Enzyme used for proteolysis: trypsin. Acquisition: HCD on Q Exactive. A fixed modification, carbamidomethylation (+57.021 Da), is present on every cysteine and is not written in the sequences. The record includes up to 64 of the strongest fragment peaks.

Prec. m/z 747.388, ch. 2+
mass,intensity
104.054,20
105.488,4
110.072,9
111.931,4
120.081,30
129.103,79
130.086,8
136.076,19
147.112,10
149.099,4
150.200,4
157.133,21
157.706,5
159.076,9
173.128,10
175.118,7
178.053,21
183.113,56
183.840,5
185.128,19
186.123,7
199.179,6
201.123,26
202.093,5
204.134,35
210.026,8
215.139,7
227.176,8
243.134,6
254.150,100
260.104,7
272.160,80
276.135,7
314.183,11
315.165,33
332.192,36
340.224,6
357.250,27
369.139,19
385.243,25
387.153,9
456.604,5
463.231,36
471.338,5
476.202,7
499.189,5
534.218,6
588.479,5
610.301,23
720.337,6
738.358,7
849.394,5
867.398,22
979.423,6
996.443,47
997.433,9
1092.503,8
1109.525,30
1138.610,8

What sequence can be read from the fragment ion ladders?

The precursor is at m/z 747.388, its charge is 2+, and its neutral mass is 1492.761 Da.

y series (read from the C-terminus; start 19.018, water plus a proton):
y1 147.112: +128.094 = K
y2 204.134: +57.022 = G
y3 332.192: +128.058 = Q
y4 463.231: +131.039 = M
y5 610.301: +147.070 = F
y6 738.358: +128.057 = Q
y7 867.398: +129.040 = E
y8 996.443: +129.045 = E
y9 1109.525: +113.082 = L/I
From the end of the y ladder to the whole peptide (MH+): 384.24 = residues left unassigned

Here is the b series, read from the N-terminus and starting from a proton (1.007):
b2 201.123: +200.116 = a gap that may be L/I + S, or T + V (this step gives no order)
b3 272.160: +71.037 = A
b4 385.243: +113.083 = L/I

That gives [gap 200.116]ALLEEQFMQGK; these steps do not settle the rest. Mass does not tell L from I, so L stands for either.

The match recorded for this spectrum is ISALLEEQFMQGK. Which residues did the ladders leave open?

IS accounts for the 200.116 gap (calc. 200.116).
The whole peptide comes to 1492.760 Da, against 1492.761 measured.

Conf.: almost certain, 99%
Fragment annotation: 147.112 y(1), 204.134 y(2), 332.192 y(3), 463.231 y(4), 610.301 y(5), 738.358 y(6), 867.398 y(7), 996.443 y(8), 1109.525 y(9), 201.123 b(2), 272.160 b(3), 385.243 b(4), 129.103 y(1)-H2O, 130.086 y(1)-NH3, 186.123 y(2)-H2O, 314.183 y(3)-H2O, 315.165 y(3)-NH3, 849.394 y(7)-H2O, 979.423 y(8)-NH3, 1092.503 y(9)-NH3, 183.113 b(2)-H2O, 254.150 b(3)-H2O, 173.128 a(2), 357.250 a(4), 157.133 internal-AL-CO, 159.076 internal-SA, 185.128 internal-AL, 199.179 internal-LL-CO, 215.139 internal-LE-CO, 227.176 internal-LL, 243.134 internal-LE, 260.104 internal-MQ, 276.135 internal-QF, 534.218 internal-EEQF, 104.054 imm. M, 120.081 imm. F